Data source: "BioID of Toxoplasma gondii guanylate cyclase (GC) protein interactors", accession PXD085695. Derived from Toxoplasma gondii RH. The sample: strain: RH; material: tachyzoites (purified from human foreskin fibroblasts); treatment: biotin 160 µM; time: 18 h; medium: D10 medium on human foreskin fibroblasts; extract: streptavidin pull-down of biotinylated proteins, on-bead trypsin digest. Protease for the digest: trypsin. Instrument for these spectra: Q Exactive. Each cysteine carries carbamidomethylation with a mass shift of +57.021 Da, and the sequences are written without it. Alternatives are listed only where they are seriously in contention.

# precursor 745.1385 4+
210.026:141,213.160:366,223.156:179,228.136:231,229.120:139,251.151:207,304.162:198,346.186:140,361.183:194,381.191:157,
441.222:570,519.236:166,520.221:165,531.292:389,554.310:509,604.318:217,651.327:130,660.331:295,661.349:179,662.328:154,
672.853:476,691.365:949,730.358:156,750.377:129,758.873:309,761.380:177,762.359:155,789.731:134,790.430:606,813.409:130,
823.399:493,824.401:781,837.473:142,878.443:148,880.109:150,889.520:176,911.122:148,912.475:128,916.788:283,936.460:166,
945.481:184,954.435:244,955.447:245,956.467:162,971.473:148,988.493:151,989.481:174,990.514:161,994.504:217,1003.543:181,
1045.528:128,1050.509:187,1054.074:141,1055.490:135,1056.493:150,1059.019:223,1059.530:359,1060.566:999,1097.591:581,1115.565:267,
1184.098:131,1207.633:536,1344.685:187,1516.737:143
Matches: {"LVQNGVHIEVQIMGDHFGNVVHLHER": "near certain, 99%"}
Modified residues: none
Elemental formula: C131H205N41O37S
Mass error: +3.6 ppm
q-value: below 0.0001
Observed mass: 2976.525 Da
Stretches of unproven order: L1-V2, Q3-V6, V10-I12, N19-V20, E25-R26
Assigned peaks:
304.162 y2
441.222 y3
554.310 y4
691.365 y5
346.186 y5(2+)
790.430 y6
1003.543 y8
1060.566 y9
1207.633 y10
604.318 y10(2+)
1344.685 y11
672.853 y11(2+)
730.358 y12(2+)
1516.737 y13
758.873 y13(2+)
824.401 y14(2+)
994.504 y17(2+)
1059.019 y18(2+)
1115.565 y19(2+)
1184.098 y20(2+)
789.731 y20(3+)
213.160 b2
936.460 y16-17(2+)
1050.509 y18-17(2+)
223.156 HI-28 internal
228.136 VQ internal
229.120 EV internal
251.151 HI internal